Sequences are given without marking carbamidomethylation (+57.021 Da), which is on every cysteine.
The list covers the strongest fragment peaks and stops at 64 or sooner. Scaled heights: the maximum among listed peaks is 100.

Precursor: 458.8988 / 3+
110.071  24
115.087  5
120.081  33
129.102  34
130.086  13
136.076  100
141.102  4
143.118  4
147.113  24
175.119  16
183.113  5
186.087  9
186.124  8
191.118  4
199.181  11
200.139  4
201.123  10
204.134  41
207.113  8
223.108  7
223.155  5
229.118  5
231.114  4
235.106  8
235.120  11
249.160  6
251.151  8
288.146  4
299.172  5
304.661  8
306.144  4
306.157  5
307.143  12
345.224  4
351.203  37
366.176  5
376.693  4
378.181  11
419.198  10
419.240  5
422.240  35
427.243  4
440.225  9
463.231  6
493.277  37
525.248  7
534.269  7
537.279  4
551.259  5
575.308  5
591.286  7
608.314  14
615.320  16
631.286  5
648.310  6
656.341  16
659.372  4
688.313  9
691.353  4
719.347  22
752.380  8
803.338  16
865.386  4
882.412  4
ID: APHLDGQYAAFGK (confident)
Calculated mass: 1373.6728 Da; From protein: Peptidyl-prolyl cis-trans isomerase (GQ588_03165, A0A857DGW0); Protein positions: 114-126
Identified fragments:
m/z 147.113: y1
m/z 204.134: y2
m/z 351.203: y3
m/z 422.240: y4
m/z 493.277: y5
m/z 656.341: y6
m/z 306.157: b3
m/z 419.240: b4
m/z 534.269: b5
m/z 591.286: b6
m/z 719.347: b7
m/z 882.412: b8
m/z 129.102: y1-H2O
m/z 130.086: y1-NH3
m/z 186.124: y2-H2O
m/z 288.146: b3-H2O
m/z 865.386: b8-NH3
m/z 141.102: a2
m/z 691.353: a7
m/z 186.087: int. GQ
m/z 201.123: int. LD-CO
m/z 207.113: int. YA-CO
m/z 223.155: int. HL-CO
m/z 229.118: int. LD
m/z 235.106: int. YA
m/z 235.120: int. PH
m/z 251.151: int. HL
m/z 306.144: int. YAA
m/z 366.176: int. HLD
m/z 463.231: int. PHLD
m/z 648.310: int. PHLDGQ
m/z 110.071: imm(H)
m/z 120.081: imm(F)
m/z 136.076: imm(Y)

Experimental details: The origin of the sample is Dehalobacter restrictus. enzyme=trypsin. Run on Orbitrap Exploris 480, fragmented with HCD.